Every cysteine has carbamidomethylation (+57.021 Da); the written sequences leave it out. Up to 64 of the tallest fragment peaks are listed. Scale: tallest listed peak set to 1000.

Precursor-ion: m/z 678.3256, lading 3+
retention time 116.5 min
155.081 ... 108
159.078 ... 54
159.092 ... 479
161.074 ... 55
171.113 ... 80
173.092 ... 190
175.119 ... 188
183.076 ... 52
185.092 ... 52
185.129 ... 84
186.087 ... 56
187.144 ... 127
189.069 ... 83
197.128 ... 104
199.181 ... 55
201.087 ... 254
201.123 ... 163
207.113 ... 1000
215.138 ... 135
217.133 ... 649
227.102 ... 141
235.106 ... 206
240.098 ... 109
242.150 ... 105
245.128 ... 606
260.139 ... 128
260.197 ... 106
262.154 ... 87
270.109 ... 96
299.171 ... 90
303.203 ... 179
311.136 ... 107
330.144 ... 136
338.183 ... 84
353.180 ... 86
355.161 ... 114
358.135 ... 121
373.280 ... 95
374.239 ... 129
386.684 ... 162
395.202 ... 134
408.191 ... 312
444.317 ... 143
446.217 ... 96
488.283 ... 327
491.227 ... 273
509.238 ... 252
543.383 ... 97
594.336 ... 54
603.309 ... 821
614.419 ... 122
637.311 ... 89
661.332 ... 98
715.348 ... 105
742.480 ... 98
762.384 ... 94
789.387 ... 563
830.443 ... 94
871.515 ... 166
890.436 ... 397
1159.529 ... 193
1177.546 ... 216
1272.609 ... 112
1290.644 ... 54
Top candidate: AYPFYTLGTETWDNAGVK
Certainty: near certain
Next best: n/a
Modifications: none | Explained intensity: 65% | Cleavages seen: 9 of 17 | Neutral mass: 2031.955 Da | Residues the ladder does not order: A1-Y2, P3-T6, G8-E10, G16-K18
What each peak is:
159.078	internal GT
159.092	imm(W)
171.113	internal LG
186.087	internal NA
187.144	internal TL-CO
197.128	internal TL-H2O
207.113	a2
215.138	internal TL
217.133	internal PF-CO
235.106	b2
245.128	internal PF
303.203	y3
311.136	internal FY
358.135	internal DNAG
374.239	y4
386.684	y7-NH3^2
395.202	y7^2
408.191	internal YPF
488.283	y5
509.238	internal PFYT
603.309	y6
637.311	y12-NH3^2
789.387	y7
890.436	y8
1159.529	y11-H2O
1177.546	y11
1272.609	y12-H2O
1290.644	y12
Probably co-isolated: EAFAGKEELSVEQAVALIK (3+), giving b2 201.087, y2 260.197, y3 373.280, y4 444.317, y5 543.383, y6 614.419, y7 742.480

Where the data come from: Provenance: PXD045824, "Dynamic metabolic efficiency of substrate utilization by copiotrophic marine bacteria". The study covers Alteromonas macleodii and Ruegeria pomeroyi DSS-3. Sample conditions: strain: DSS-3; material: cells; medium: acetate. The protease used was trypsin. Data acquired on Orbitrap Fusion.